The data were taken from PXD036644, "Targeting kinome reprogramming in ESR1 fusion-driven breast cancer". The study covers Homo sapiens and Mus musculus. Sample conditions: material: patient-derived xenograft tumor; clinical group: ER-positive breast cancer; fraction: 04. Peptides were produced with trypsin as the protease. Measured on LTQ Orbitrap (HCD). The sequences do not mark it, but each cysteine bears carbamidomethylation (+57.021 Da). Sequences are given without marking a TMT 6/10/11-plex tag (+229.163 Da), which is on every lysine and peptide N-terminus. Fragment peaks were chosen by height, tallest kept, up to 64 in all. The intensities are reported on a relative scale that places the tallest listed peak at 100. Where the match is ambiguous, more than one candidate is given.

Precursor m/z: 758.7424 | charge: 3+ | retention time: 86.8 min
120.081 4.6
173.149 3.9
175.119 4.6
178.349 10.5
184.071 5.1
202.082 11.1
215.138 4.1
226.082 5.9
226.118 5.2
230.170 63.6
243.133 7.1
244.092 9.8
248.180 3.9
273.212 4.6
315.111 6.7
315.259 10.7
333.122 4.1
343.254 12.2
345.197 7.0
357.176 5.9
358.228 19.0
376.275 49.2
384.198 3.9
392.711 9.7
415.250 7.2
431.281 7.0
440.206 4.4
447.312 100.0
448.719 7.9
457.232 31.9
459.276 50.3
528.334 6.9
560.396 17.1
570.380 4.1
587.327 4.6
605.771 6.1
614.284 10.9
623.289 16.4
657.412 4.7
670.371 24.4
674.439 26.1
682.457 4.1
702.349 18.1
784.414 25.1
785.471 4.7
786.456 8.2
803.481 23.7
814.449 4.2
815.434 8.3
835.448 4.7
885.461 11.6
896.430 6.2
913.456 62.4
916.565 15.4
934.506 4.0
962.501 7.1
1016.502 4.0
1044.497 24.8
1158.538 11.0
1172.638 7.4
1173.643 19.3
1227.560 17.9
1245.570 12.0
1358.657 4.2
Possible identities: {"QTPNNEMNSLLENIAK": "very high, 99%"}
Modifications: only the fixed ones; Molecular formula: C91[13C]8H166N24[15N]2O32S; Calculated monoisotopic mass: 2273.2091 Da; Precursor mass error: -1.7 ppm; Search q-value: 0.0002; Source protein: Mediator of RNA polymerase II transcription subunit 12 (MED12, Q93074); Position in protein: 1369-1384; Observed mass: 2273.205 Da
Peak identities: y1 = 376.275; y2 = 447.312; y3 = 560.396; y4 = 674.439; y5 = 803.481; y6 = 916.565; b1 = 358.228; b2 = 459.276; b4 = 670.371; b5 = 784.414; b6 = 913.456; b7 = 1044.497; b8 = 1158.538; b9 = 1245.570; b10 = 1358.657; y4-NH3 = 657.412; y5-H2O = 785.471; y5-NH3 = 786.456; b6-NH3 = 896.430; b9-H2O = 1227.560; a2 = 431.281; a3 = 528.334; a6 = 885.461; a7 = 1016.502; internal NS-H2O = 184.071; internal NS = 202.082; internal LE-CO = 215.138; internal NE-H2O = 226.082; internal LE = 243.133; internal NE = 244.092; internal MNS-H2O = 315.111; internal MNS = 333.122; internal LEN = 357.176; intact tag = 230.170